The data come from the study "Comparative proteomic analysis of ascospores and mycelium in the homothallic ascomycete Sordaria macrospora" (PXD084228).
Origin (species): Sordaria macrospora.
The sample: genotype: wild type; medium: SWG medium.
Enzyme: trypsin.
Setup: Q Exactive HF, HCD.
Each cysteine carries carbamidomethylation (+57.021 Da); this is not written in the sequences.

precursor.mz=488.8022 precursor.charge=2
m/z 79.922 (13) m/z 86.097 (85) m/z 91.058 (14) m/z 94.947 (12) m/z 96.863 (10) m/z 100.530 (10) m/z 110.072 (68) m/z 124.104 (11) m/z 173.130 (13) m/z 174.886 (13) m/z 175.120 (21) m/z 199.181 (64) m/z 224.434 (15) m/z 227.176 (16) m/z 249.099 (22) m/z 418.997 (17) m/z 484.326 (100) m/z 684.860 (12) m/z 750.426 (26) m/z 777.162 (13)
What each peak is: 484.326 [y4], 86.097 [imm(L/I)], 110.072 [imm(H)], 199.181 [a2], 750.426 [y6], 175.120 [y1], 227.176 [b2]
Likeliest peptide: LIEHPVIR
Confidence: 85%
Close rivals: something else (prob. 15%)
Calculated monoisotopic mass: 975.5866 Da
Matched intensity: 68%
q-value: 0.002
Protein match: Cytochrome b5 heme-binding domain-containing protein (SMACR_08743, A0A8S9A0V0)
Residues: 411-418
Species: Sordaria macrospora
Neutral mass: 975.590 Da